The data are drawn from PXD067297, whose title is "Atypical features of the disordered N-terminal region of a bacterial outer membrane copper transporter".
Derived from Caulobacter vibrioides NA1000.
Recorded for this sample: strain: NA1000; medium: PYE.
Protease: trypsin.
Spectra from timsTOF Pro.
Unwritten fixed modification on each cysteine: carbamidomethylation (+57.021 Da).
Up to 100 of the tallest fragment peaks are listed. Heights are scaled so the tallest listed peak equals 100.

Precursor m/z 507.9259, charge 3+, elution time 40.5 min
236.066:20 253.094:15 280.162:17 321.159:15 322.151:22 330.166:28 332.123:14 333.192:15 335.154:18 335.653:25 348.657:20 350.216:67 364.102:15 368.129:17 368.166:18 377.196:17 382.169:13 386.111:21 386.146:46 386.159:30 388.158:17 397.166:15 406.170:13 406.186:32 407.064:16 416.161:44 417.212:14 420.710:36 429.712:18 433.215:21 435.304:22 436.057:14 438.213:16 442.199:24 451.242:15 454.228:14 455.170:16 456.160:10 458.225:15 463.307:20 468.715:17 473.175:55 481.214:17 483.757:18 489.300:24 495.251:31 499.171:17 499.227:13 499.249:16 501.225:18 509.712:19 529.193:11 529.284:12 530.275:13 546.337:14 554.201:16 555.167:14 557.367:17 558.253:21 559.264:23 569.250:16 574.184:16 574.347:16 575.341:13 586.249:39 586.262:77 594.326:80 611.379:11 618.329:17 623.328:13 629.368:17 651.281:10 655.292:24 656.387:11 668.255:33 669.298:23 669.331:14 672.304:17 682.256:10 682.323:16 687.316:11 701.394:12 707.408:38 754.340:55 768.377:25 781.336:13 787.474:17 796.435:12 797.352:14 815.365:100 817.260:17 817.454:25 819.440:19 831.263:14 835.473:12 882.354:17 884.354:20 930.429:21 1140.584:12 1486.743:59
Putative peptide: DHYGLTQLVLHPE (prob. 99%)
Chemical formula: C69H104N18O21
Monoisotopic mass: 1520.7623 Da
Bond coverage: 9 of 12
From protein: Aspartate--tRNA(Asp/Asn) ligase (aspS, Q9A734)
Organism: Caulobacter vibrioides
Order not fixed by the main ion series: D1-H2, H11-E13
Explained peaks:
253.09	b2
335.15	b6-18^2
350.22	internal-VLH
382.17	y3
388.16	a3
416.16	b3
455.17	b4-18
473.18	b4
495.25	y4
586.26	b5
594.33	y5
669.30	b6-18
687.32	b6
707.41	y6
797.35	b7-18
815.37	b7
817.45	y7-18
835.47	y7
1140.58	b10